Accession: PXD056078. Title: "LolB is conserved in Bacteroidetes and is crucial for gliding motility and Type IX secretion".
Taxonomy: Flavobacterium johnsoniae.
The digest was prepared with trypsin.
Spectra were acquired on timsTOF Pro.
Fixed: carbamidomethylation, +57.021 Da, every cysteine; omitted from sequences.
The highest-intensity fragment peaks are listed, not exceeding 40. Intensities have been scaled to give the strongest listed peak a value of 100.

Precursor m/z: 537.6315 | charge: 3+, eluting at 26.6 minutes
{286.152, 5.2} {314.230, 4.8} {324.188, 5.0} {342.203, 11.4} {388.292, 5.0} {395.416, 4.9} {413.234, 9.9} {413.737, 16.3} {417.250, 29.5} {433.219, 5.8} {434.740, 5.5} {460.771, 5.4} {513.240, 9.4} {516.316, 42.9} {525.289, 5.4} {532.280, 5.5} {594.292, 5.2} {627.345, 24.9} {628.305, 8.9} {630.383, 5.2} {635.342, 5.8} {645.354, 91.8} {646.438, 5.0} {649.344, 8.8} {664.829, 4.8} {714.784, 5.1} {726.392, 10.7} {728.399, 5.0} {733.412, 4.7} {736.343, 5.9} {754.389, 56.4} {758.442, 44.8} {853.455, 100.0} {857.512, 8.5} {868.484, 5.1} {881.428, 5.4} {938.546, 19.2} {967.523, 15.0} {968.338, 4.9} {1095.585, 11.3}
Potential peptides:
#1 GKRPEGEVIEVIER (0.90)
Modifications: none; Mass error: -3.8 ppm; Share of listed intensity explained: 71%; Bond coverage: 6 of 13; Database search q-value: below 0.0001; Taxon: Flavobacterium johnsoniae; Neutral mass: 1609.873 Da
Explained peaks:
y2-H2O 286.15
a3 314.23
int(EVI) 342.20
y3 417.25
y4 516.32
y5-H2O 627.35
y11^2 635.34
y5 645.35
a7 726.39
b7 754.39
y6 758.44
b8 853.46
y7 857.51
b10 1095.59